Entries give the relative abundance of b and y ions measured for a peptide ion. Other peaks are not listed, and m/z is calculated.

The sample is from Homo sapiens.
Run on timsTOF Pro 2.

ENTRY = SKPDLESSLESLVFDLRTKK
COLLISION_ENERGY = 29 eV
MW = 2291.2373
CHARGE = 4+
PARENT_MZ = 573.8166
|mz|RA|Annotation|
|---|---|---|
|216.134|43|b2|
|271.153|10|b5²⁺|
|335.674|64|b6²⁺|
|380.737|65|y6²⁺|
|428.214|44|b4|
|454.272|58|y7²⁺|
|503.806|10|y8²⁺|
|541.298|37|b5|
|560.348|58|y9²⁺|
|603.864|79|y10²⁺|
|645.441|24|y5|
|668.385|100|y11²⁺|
|670.341|35|b6|
|724.927|37|y12²⁺|
|757.373|25|b7|
|760.468|42|y6|
|768.443|50|y13²⁺|
|811.959|50|y14²⁺|
|844.405|64|b8|
|907.536|57|y7|
|933.023|62|y16²⁺|
|957.489|32|b9|
|990.536|10|y17²⁺|
|1006.604|37|y8|
|1073.573|38|b19²⁺|
|1086.531|17|b10|

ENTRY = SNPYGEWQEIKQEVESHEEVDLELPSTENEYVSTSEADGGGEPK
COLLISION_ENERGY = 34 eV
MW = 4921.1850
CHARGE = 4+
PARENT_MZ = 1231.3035
|mz|RA|Annotation|
|---|---|---|
|430.230|68|y4|
|487.251|46|y5|
|659.299|62|y7|
|730.337|56|y8|
|859.379|36|y9|
|884.879|100|y17²⁺|
|946.411|66|y10|
|1047.459|26|y11|
|1134.491|54|y12|
|1205.051|17|y23²⁺|
|1233.559|48|y13|
|1396.623|22|y14|

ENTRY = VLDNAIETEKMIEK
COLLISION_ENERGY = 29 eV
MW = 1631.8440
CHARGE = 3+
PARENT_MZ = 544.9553
|mz|RA|Annotation|
|---|---|---|
|389.239|13|y3|
|504.258|27|y8²⁺|
|520.280|24|y4|
|560.800|35|y9²⁺|
|596.318|41|y10²⁺|
|648.375|27|y5|
|653.340|30|y11²⁺|
|710.853|50|y12²⁺|
|755.393|24|b7|
|767.395|100|y13²⁺|
|777.417|22|y6|
|878.465|11|y7|
|1007.508|21|y8|
|1120.592|19|y9|

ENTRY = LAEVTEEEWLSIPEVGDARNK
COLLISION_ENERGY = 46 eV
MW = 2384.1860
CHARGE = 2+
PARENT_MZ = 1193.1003
|mz|RA|Annotation|
|---|---|---|
|759.411|90|y7|
|772.372|63|b7|
|888.453|88|y8|
|901.415|82|b8|
|985.506|89|y9|
|1087.494|63|b9|
|1098.590|78|y10|
|1185.622|100|y11|
|1298.706|63|y12|
|1484.786|82|y13|